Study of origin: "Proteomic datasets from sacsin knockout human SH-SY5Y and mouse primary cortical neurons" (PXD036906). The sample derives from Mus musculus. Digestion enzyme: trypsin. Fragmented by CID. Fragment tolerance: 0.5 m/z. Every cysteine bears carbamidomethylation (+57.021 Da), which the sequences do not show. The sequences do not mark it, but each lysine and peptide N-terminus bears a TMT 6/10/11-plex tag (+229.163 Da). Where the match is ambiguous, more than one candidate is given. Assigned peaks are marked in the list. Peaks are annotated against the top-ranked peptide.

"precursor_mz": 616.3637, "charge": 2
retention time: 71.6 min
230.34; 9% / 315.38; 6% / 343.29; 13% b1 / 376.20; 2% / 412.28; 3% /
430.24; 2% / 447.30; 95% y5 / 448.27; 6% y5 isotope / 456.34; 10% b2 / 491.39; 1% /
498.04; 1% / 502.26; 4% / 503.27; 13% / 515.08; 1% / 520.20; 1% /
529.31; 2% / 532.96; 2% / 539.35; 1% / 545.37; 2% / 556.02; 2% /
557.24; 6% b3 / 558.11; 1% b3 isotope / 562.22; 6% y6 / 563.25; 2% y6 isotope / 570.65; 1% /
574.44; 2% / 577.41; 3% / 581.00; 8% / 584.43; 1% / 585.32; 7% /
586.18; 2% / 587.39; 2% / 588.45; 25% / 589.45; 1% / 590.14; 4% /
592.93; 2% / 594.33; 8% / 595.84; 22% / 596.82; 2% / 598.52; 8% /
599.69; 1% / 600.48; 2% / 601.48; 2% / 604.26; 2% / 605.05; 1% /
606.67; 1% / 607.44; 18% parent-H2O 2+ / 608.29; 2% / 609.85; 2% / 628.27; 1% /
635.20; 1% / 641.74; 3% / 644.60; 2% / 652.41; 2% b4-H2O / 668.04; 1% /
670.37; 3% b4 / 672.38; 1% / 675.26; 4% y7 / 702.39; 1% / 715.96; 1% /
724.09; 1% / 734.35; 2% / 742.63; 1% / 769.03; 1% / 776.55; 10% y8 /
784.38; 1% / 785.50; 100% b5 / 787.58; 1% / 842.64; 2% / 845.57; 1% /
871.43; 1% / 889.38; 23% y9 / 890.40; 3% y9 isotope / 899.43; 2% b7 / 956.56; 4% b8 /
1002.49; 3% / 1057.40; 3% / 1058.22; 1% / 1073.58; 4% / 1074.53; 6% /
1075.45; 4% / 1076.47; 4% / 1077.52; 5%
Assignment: ILTIDGGGTR (secure, 99%)
Molecular formula: C50[13C]4H95N14[15N]O17 | Theoretical neutral mass: 1230.7135 Da | Error: -0.5 ppm | Matched intensity: 59% | Cleavages seen: 7 of 9 | Protein: Calcium-independent phospholipase A2-gamma (Pnpla8, Q8K1N1) | Taxon: Mus musculus | Measured neutral mass: 1230.713 Da | Stretches of unproven order: T9-R10